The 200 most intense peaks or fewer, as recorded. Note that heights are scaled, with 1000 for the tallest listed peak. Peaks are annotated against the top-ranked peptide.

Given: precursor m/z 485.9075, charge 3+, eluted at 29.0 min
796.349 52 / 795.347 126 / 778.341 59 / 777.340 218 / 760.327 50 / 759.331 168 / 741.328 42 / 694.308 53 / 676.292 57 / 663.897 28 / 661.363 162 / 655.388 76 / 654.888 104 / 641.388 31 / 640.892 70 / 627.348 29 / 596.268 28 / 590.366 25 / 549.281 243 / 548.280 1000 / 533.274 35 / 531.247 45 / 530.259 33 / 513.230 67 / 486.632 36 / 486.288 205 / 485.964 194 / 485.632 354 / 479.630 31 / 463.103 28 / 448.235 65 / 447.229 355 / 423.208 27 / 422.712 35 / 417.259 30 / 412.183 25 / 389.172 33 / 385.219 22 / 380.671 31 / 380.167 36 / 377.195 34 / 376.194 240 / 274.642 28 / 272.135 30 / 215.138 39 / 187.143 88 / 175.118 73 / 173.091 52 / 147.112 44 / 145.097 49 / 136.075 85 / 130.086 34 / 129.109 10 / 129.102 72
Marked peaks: y1 = 175.12, y3 = 376.19, y4 = 447.23, y5 = 548.28, y5^2+ = 274.64, y6 = 661.36, b5 = 531.25, b6 = 694.31, b7 = 795.35, y2-NH3 = 272.14, y5-H2O = 530.26, y10-H2O^2+ = 533.27, b4-H2O = 412.18, b5-H2O = 513.23, b6-H2O = 676.29, b7-H2O = 777.34, b7-H2O^2+ = 389.17, internal TA-CO = 145.10, internal TA = 173.09, internal TI-CO = 187.14, internal TI = 215.14, imm. Y = 136.08, y3 isotope = 377.20, y4 isotope = 448.24, y5 isotope = 549.28, b7-H2O isotope = 778.34, b7 isotope = 796.35
ID: EDKGTYTITASNR
Estimated probability: 0.99
Modified residues: none; Matched intensity: 64%; Bonds covered: 7 of 12; From protein: Titin (Ttn, A2ASS6); Protein positions: 17259-17271; Observed mass: 1454.701 Da; Order not shown by the fragments: E1-T5, S11-N12

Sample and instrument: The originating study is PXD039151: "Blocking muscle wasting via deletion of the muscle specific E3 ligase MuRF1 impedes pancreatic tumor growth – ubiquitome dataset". This one is from Mus musculus. Tibialis anterior muscles pooled per group (3-6 mice), proteins extracted and trypsin digested, diGly (K-ε-GG) peptides enriched with the PTMScan Ubiquitin Remnant Motif kit, LC-MS/MS on Orbitrap Fusion Lumos. Sample conditions: material: tibialis anterior muscle (pooled); extract: diGly (K-ε-GG) ubiquitin remnant peptide enrichment. Proteins were subjected to digestion with trypsin. Tandem mass spectra were obtained on Orbitrap Fusion Lumos by means of HCD fragmentation.